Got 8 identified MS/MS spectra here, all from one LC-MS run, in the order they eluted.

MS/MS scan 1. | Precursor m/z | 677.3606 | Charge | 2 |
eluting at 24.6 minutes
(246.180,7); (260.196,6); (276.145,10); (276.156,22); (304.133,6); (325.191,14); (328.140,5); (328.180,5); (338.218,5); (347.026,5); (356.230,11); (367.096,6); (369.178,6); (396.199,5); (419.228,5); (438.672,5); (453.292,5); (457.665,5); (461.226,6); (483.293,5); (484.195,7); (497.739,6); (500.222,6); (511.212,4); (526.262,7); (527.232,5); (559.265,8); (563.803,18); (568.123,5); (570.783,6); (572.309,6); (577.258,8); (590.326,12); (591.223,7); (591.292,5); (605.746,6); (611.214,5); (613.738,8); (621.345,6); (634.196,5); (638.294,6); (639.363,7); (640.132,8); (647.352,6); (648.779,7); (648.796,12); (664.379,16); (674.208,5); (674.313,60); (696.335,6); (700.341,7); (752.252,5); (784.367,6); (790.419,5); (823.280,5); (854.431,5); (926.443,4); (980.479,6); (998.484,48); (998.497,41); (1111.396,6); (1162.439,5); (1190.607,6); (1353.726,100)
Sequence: GGLKPVQPWDEK (90%)
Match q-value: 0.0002
Neutral mass: 1352.707 Da
Stretches of unproven order: G1-L3, P5-Q7, W9-D10, E11-K12
Ion assignments:
(246.180,7) (n/a); (260.196,6) (n/a); (276.145,10) (n/a); (276.156,22) (y2); (304.133,6) (n/a); (325.191,14) (n/a); (328.140,5) (n/a); (328.180,5) (n/a); (338.218,5) (b4-18); (347.026,5) (n/a); (356.230,11) (b4); (367.096,6) (n/a); (369.178,6) (n/a); (396.199,5) (n/a); (419.228,5) (n/a); (438.672,5) (n/a); (453.292,5) (n/a); (457.665,5) (n/a); (461.226,6) (n/a); (483.293,5) (n/a); (484.195,7) (n/a); (497.739,6) (n/a); (500.222,6) (n/a); (511.212,4) (n/a); (526.262,7) (n/a); (527.232,5) (n/a); (559.265,8) (n/a); (563.803,18) (y9^2+); (568.123,5) (n/a); (570.783,6) (n/a); (572.309,6) (n/a); (577.258,8) (y4); (590.326,12) (n/a); (591.223,7) (n/a); (591.292,5) (n/a); (605.746,6) (n/a); (611.214,5) (n/a); (613.738,8) (n/a); (621.345,6) (n/a); (634.196,5) (n/a); (638.294,6) (n/a); (639.363,7) (n/a); (640.132,8) (n/a); (647.352,6) (n/a); (648.779,7) (n/a); (648.796,12) (n/a); (664.379,16) (n/a); (674.208,5) (n/a); (674.313,60) (y5); (696.335,6) (n/a); (700.341,7) (n/a); (752.252,5) (n/a); (784.367,6) (y6-18); (790.419,5) (n/a); (823.280,5) (n/a); (854.431,5) (n/a); (926.443,4) (n/a); (980.479,6) (y8-18); (998.484,48) (n/a); (998.497,41) (y8); (1111.396,6) (n/a); (1162.439,5) (n/a); (1190.607,6) (b11-17); (1353.726,100) (prec)

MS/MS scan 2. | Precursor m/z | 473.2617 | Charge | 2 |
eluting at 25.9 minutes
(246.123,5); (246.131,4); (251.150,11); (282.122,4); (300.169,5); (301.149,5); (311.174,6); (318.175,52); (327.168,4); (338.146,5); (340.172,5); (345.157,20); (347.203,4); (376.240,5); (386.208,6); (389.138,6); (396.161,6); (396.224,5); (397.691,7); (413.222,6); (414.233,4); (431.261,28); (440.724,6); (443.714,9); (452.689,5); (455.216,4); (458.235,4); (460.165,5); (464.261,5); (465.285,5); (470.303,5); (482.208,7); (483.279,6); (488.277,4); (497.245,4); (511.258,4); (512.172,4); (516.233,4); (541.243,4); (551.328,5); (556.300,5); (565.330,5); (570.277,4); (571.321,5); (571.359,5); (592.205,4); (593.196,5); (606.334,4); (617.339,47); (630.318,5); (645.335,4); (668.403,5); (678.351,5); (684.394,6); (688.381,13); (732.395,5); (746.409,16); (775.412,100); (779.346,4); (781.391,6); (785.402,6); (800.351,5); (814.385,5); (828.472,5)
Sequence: AVSAWLGNK (99%)
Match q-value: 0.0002
Neutral mass: 944.509 Da
Stretches of unproven order: A1-V2, G7-K9
Ion assignments:
(246.123,5) (n/a); (246.131,4) (n/a); (251.150,11) (n/a); (282.122,4) (n/a); (300.169,5) (y3-18); (301.149,5) (y3-17); (311.174,6) (b4-18); (318.175,52) (y3); (327.168,4) (n/a); (338.146,5) (n/a); (340.172,5) (n/a); (345.157,20) (int(SAW)); (347.203,4) (n/a); (376.240,5) (n/a); (386.208,6) (n/a); (389.138,6) (n/a); (396.161,6) (n/a); (396.224,5) (n/a); (397.691,7) (n/a); (413.222,6) (n/a); (414.233,4) (y4-17); (431.261,28) (y4); (440.724,6) (n/a); (443.714,9) (n/a); (452.689,5) (n/a); (455.216,4) (n/a); (458.235,4) (n/a); (460.165,5) (n/a); (464.261,5) (prec-18^2+); (465.285,5) (n/a); (470.303,5) (n/a); (482.208,7) (n/a); (483.279,6) (n/a); (488.277,4) (n/a); (497.245,4) (b5-18); (511.258,4) (n/a); (512.172,4) (n/a); (516.233,4) (n/a); (541.243,4) (n/a); (551.328,5) (n/a); (556.300,5) (n/a); (565.330,5) (n/a); (570.277,4) (n/a); (571.321,5) (n/a); (571.359,5) (n/a); (592.205,4) (n/a); (593.196,5) (n/a); (606.334,4) (n/a); (617.339,47) (y5); (630.318,5) (n/a); (645.335,4) (n/a); (668.403,5) (n/a); (678.351,5) (n/a); (684.394,6) (n/a); (688.381,13) (y6); (732.395,5) (n/a); (746.409,16) (n/a); (775.412,100) (y7); (779.346,4) (n/a); (781.391,6) (b8-18); (785.402,6) (n/a); (800.351,5) (n/a); (814.385,5) (n/a); (828.472,5) (n/a)

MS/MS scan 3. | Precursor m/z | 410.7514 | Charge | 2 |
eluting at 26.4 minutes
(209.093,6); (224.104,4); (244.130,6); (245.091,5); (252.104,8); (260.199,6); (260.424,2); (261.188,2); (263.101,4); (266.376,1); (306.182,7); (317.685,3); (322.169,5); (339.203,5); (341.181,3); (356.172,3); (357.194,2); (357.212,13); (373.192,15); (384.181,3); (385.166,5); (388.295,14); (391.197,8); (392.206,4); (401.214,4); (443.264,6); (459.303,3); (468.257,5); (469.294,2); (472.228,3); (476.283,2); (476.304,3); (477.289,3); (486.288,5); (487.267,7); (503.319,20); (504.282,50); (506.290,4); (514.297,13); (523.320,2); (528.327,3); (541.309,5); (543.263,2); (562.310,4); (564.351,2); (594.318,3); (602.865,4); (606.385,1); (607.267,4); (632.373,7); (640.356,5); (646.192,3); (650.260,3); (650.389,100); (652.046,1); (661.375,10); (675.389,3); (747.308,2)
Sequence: GIFDKIK (95%)
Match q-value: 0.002
Neutral mass: 819.488 Da
Stretches of unproven order: G1-I2, I6-K7
Ion assignments:
(209.093,6) (n/a); (224.104,4) (n/a); (244.130,6) (n/a); (245.091,5) (n/a); (252.104,8) (n/a); (260.199,6) (y2); (260.424,2) (n/a); (261.188,2) (n/a); (263.101,4) (n/a); (266.376,1) (n/a); (306.182,7) (n/a); (317.685,3) (n/a); (322.169,5) (n/a); (339.203,5) (n/a); (341.181,3) (n/a); (356.172,3) (n/a); (357.194,2) (n/a); (357.212,13) (int(DKI)); (373.192,15) (n/a); (384.181,3) (n/a); (385.166,5) (n/a); (388.295,14) (y3); (391.197,8) (int(FDK)); (392.206,4) (n/a); (401.214,4) (n/a); (443.264,6) (n/a); (459.303,3) (n/a); (468.257,5) (n/a); (469.294,2) (n/a); (472.228,3) (n/a); (476.283,2) (n/a); (476.304,3) (n/a); (477.289,3) (n/a); (486.288,5) (y4-17); (487.267,7) (n/a); (503.319,20) (y4); (504.282,50) (int(IFDK)); (506.290,4) (n/a); (514.297,13) (n/a); (523.320,2) (n/a); (528.327,3) (n/a); (541.309,5) (n/a); (543.263,2) (n/a); (562.310,4) (n/a); (564.351,2) (n/a); (594.318,3) (n/a); (602.865,4) (n/a); (606.385,1) (n/a); (607.267,4) (n/a); (632.373,7) (y5-18); (640.356,5) (n/a); (646.192,3) (n/a); (650.260,3) (n/a); (650.389,100) (y5); (652.046,1) (n/a); (661.375,10) (n/a); (675.389,3) (n/a); (747.308,2) (n/a)

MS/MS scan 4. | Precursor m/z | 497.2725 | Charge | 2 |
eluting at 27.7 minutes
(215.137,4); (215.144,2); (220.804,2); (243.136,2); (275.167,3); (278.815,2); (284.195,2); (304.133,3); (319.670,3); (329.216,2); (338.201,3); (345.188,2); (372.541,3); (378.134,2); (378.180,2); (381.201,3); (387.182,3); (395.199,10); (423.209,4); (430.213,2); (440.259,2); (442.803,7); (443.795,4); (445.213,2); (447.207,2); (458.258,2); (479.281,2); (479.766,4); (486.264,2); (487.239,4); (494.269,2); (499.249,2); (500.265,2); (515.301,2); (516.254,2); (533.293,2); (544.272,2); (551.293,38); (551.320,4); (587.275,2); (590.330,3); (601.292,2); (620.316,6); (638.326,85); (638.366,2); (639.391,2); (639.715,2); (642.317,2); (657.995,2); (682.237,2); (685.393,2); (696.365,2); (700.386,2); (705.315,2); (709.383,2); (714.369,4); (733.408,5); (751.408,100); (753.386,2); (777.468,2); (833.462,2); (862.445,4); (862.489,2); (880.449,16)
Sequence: LEISGVGYR (99%)
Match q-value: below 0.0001
Neutral mass: 992.530 Da
Stretches of unproven order: G7-R9
Ion assignments:
(215.137,4) (a2); (215.144,2) (n/a); (220.804,2) (n/a); (243.136,2) (b2); (275.167,3) (n/a); (278.815,2) (n/a); (284.195,2) (n/a); (304.133,3) (n/a); (319.670,3) (y6^2+); (329.216,2) (n/a); (338.201,3) (b3-18); (345.188,2) (n/a); (372.541,3) (n/a); (378.134,2) (n/a); (378.180,2) (y3-17); (381.201,3) (n/a); (387.182,3) (n/a); (395.199,10) (y3); (423.209,4) (n/a); (430.213,2) (n/a); (440.259,2) (n/a); (442.803,7) (n/a); (443.795,4) (n/a); (445.213,2) (n/a); (447.207,2) (n/a); (458.258,2) (n/a); (479.281,2) (n/a); (479.766,4) (n/a); (486.264,2) (n/a); (487.239,4) (n/a); (494.269,2) (y4); (499.249,2) (n/a); (500.265,2) (b5); (515.301,2) (n/a); (516.254,2) (n/a); (533.293,2) (n/a); (544.272,2) (n/a); (551.293,38) (y5); (551.320,4) (n/a); (587.275,2) (n/a); (590.330,3) (n/a); (601.292,2) (n/a); (620.316,6) (y6-18); (638.326,85) (y6); (638.366,2) (n/a); (639.391,2) (n/a); (639.715,2) (n/a); (642.317,2) (n/a); (657.995,2) (n/a); (682.237,2) (n/a); (685.393,2) (n/a); (696.365,2) (n/a); (700.386,2) (n/a); (705.315,2) (n/a); (709.383,2) (n/a); (714.369,4) (n/a); (733.408,5) (y7-18); (751.408,100) (y7); (753.386,2) (n/a); (777.468,2) (n/a); (833.462,2) (n/a); (862.445,4) (y8-18); (862.489,2) (n/a); (880.449,16) (y8)

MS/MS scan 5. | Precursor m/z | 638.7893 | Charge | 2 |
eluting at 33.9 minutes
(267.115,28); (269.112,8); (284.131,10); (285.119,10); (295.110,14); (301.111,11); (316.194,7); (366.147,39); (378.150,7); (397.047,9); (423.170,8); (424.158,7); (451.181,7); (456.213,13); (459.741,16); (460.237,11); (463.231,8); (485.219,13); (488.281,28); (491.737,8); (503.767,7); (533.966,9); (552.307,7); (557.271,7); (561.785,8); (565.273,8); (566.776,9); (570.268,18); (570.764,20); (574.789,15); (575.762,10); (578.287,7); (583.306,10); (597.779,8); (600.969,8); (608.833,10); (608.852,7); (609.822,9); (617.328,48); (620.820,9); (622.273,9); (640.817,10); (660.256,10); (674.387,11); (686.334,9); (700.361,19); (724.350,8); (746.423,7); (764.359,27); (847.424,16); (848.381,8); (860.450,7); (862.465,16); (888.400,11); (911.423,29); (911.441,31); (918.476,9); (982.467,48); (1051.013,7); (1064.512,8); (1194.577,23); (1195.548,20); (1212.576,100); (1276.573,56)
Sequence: M[Oxidation]FAFM[Oxidation]EEAIR (99%)
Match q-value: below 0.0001
Neutral mass: 1275.564 Da
Stretches of unproven order: E7-R10
Ion assignments:
(267.115,28) (a2); (269.112,8) (n/a); (284.131,10) (n/a); (285.119,10) (n/a); (295.110,14) (b2); (301.111,11) (n/a); (316.194,7) (n/a); (366.147,39) (b3); (378.150,7) (n/a); (397.047,9) (n/a); (423.170,8) (n/a); (424.158,7) (n/a); (451.181,7) (n/a); (456.213,13) (y7^2+); (459.741,16) (n/a); (460.237,11) (n/a); (463.231,8) (n/a); (485.219,13) (n/a); (488.281,28) (y4); (491.737,8) (y8^2+); (503.767,7) (n/a); (533.966,9) (n/a); (552.307,7) (n/a); (557.271,7) (n/a); (561.785,8) (n/a); (565.273,8) (y9^2+); (566.776,9) (n/a); (570.268,18) (n/a); (570.764,20) (n/a); (574.789,15) (n/a); (575.762,10) (n/a); (578.287,7) (n/a); (583.306,10) (n/a); (597.779,8) (n/a); (600.969,8) (n/a); (608.833,10) (n/a); (608.852,7) (n/a); (609.822,9) (n/a); (617.328,48) (y5); (620.820,9) (n/a); (622.273,9) (n/a); (640.817,10) (n/a); (660.256,10) (b5); (674.387,11) (n/a); (686.334,9) (n/a); (700.361,19) (y6-64); (724.350,8) (n/a); (746.423,7) (n/a); (764.359,27) (y6); (847.424,16) (y7-64); (848.381,8) (n/a); (860.450,7) (n/a); (862.465,16) (n/a); (888.400,11) (n/a); (911.423,29) (y7); (911.441,31) (n/a); (918.476,9) (n/a); (982.467,48) (y8); (1051.013,7) (n/a); (1064.512,8) (n/a); (1194.577,23) (n/a); (1195.548,20) (n/a); (1212.576,100) (n/a); (1276.573,56) (prec)

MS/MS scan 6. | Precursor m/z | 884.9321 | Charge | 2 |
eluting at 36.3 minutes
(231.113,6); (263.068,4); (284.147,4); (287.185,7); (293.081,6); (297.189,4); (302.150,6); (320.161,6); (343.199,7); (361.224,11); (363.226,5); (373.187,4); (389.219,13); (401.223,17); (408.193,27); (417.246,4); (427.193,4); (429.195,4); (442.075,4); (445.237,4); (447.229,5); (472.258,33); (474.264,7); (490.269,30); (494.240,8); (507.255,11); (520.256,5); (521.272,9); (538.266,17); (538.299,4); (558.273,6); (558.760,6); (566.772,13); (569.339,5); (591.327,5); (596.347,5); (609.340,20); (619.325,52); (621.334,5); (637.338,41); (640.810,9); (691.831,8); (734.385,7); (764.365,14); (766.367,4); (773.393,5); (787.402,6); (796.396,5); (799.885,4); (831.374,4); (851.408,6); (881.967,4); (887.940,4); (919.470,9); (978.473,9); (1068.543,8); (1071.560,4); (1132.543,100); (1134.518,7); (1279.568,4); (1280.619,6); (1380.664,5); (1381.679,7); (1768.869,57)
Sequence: AVAFTFPGQGSQAVGM[Oxidation]GK (90%)
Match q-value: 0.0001
Neutral mass: 1767.850 Da
Stretches of unproven order: A1-V2, G10-A13, G15-K18
Ion assignments:
(231.113,6) (n/a); (263.068,4) (n/a); (284.147,4) (n/a); (287.185,7) (n/a); (293.081,6) (n/a); (297.189,4) (n/a); (302.150,6) (int(FPG)); (320.161,6) (int(AFT)); (343.199,7) (n/a); (361.224,11) (a4); (363.226,5) (n/a); (373.187,4) (n/a); (389.219,13) (b4); (401.223,17) (n/a); (408.193,27) (y4); (417.246,4) (n/a); (427.193,4) (int(PGQGS)); (429.195,4) (n/a); (442.075,4) (n/a); (445.237,4) (n/a); (447.229,5) (n/a); (472.258,33) (b5-18); (474.264,7) (n/a); (490.269,30) (b5); (494.240,8) (n/a); (507.255,11) (y5); (520.256,5) (n/a); (521.272,9) (n/a); (538.266,17) (n/a); (538.299,4) (n/a); (558.273,6) (n/a); (558.760,6) (n/a); (566.772,13) (y12^2+); (569.339,5) (n/a); (591.327,5) (n/a); (596.347,5) (n/a); (609.340,20) (a6); (619.325,52) (b6-18); (621.334,5) (n/a); (637.338,41) (b6); (640.810,9) (n/a); (691.831,8) (n/a); (734.385,7) (b7); (764.365,14) (y15^2+); (766.367,4) (n/a); (773.393,5) (b8-18); (787.402,6) (n/a); (796.396,5) (n/a); (799.885,4) (y16^2+); (831.374,4) (n/a); (851.408,6) (n/a); (881.967,4) (n/a); (887.940,4) (n/a); (919.470,9) (b9); (978.473,9) (y10); (1068.543,8) (y12-64); (1071.560,4) (n/a); (1132.543,100) (y12); (1134.518,7) (n/a); (1279.568,4) (n/a); (1280.619,6) (n/a); (1380.664,5) (y14); (1381.679,7) (y14 M+1); (1768.869,57) (prec)

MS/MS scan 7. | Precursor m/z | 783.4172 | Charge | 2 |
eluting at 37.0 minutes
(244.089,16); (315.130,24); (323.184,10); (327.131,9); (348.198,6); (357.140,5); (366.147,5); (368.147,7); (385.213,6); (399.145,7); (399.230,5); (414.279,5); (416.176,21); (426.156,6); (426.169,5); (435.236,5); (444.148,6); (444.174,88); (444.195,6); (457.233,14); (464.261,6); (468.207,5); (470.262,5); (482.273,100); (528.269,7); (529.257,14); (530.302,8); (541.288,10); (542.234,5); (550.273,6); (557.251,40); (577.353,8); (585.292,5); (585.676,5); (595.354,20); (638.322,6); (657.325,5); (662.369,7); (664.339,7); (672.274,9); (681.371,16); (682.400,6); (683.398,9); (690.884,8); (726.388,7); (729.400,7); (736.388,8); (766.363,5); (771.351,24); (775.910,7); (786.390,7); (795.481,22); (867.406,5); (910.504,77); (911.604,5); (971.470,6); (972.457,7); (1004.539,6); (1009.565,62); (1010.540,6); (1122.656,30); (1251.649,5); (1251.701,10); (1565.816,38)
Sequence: DAGAEIVDISLPHTK (99%)
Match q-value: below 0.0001
Neutral mass: 1564.820 Da
Stretches of unproven order: D1-G3, H13-K15
Ion assignments:
(244.089,16) (b3); (315.130,24) (b4); (323.184,10) (n/a); (327.131,9) (n/a); (348.198,6) (n/a); (357.140,5) (n/a); (366.147,5) (n/a); (368.147,7) (n/a); (385.213,6) (y3); (399.145,7) (n/a); (399.230,5) (n/a); (414.279,5) (n/a); (416.176,21) (a5); (426.156,6) (b5-18); (426.169,5) (n/a); (435.236,5) (int(SLPH)); (444.148,6) (n/a); (444.174,88) (b5); (444.195,6) (n/a); (457.233,14) (int(EIVD)); (464.261,6) (y4-18); (468.207,5) (n/a); (470.262,5) (n/a); (482.273,100) (y4); (528.269,7) (n/a); (529.257,14) (n/a); (530.302,8) (n/a); (541.288,10) (n/a); (542.234,5) (n/a); (550.273,6) (n/a); (557.251,40) (b6); (577.353,8) (y5-18); (585.292,5) (n/a); (585.676,5) (n/a); (595.354,20) (y5); (638.322,6) (b7-18); (657.325,5) (n/a); (662.369,7) (n/a); (664.339,7) (n/a); (672.274,9) (n/a); (681.371,16) (y13-18^2+); (682.400,6) (y6); (683.398,9) (n/a); (690.884,8) (n/a); (726.388,7) (n/a); (729.400,7) (n/a); (736.388,8) (n/a); (766.363,5) (n/a); (771.351,24) (b8); (775.910,7) (n/a); (786.390,7) (n/a); (795.481,22) (y7); (867.406,5) (n/a); (910.504,77) (y8); (911.604,5) (n/a); (971.470,6) (b10); (972.457,7) (n/a); (1004.539,6) (n/a); (1009.565,62) (y9); (1010.540,6) (n/a); (1122.656,30) (y10); (1251.649,5) (n/a); (1251.701,10) (y11); (1565.816,38) (prec)

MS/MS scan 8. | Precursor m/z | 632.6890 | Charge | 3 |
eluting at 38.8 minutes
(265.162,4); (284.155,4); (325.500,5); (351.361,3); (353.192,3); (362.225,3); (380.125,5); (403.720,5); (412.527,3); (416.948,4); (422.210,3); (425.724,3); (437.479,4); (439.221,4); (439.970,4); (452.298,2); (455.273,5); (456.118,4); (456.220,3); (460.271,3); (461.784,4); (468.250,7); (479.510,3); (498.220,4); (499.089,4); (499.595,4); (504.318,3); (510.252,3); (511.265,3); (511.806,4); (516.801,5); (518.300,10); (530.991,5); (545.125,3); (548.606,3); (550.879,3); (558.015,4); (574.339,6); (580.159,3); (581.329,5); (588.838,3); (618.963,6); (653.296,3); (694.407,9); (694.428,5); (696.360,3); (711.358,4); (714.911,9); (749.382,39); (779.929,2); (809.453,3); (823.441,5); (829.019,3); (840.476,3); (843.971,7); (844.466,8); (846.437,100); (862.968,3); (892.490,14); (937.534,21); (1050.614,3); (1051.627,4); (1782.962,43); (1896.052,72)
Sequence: IPQELLDKLPPAAAYEK (99%)
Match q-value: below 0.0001
Neutral mass: 1895.045 Da
Stretches of unproven order: P2-E4, P11-A13, Y15-K17
Ion assignments:
(265.162,4) (n/a); (284.155,4) (n/a); (325.500,5) (n/a); (351.361,3) (n/a); (353.192,3) (n/a); (362.225,3) (n/a); (380.125,5) (n/a); (403.720,5) (n/a); (412.527,3) (n/a); (416.948,4) (n/a); (422.210,3) (n/a); (425.724,3) (n/a); (437.479,4) (n/a); (439.221,4) (y3); (439.970,4) (n/a); (452.298,2) (n/a); (455.273,5) (n/a); (456.118,4) (n/a); (456.220,3) (n/a); (460.271,3) (b8-18^2+); (461.784,4) (n/a); (468.250,7) (b4); (479.510,3) (n/a); (498.220,4) (n/a); (499.089,4) (n/a); (499.595,4) (n/a); (504.318,3) (n/a); (510.252,3) (y4); (511.265,3) (n/a); (511.806,4) (n/a); (516.801,5) (b9-18^2+); (518.300,10) (n/a); (530.991,5) (n/a); (545.125,3) (n/a); (548.606,3) (n/a); (550.879,3) (n/a); (558.015,4) (n/a); (574.339,6) (b10^2+); (580.159,3) (n/a); (581.329,5) (b5); (588.838,3) (n/a); (618.963,6) (n/a); (653.296,3) (n/a); (694.407,9) (b6); (694.428,5) (n/a); (696.360,3) (int(PQELLD)); (711.358,4) (n/a); (714.911,9) (y13^2+); (749.382,39) (y7); (779.929,2) (n/a); (809.453,3) (b7); (823.441,5) (n/a); (829.019,3) (n/a); (840.476,3) (n/a); (843.971,7) (n/a); (844.466,8) (n/a); (846.437,100) (y8); (862.968,3) (n/a); (892.490,14) (n/a); (937.534,21) (b8); (1050.614,3) (b9); (1051.627,4) (n/a); (1782.962,43) (y16); (1896.052,72) (prec)

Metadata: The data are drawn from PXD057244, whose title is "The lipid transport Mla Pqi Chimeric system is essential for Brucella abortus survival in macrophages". Sampled organism(s): Brucella abortus. Experimental condition: material: cell lysate; extract: Strep-tag affinity pull-down of MpcA (MagStrep XT beads). Protein cleavage by trypsin. Instrument = timsTOF Pro.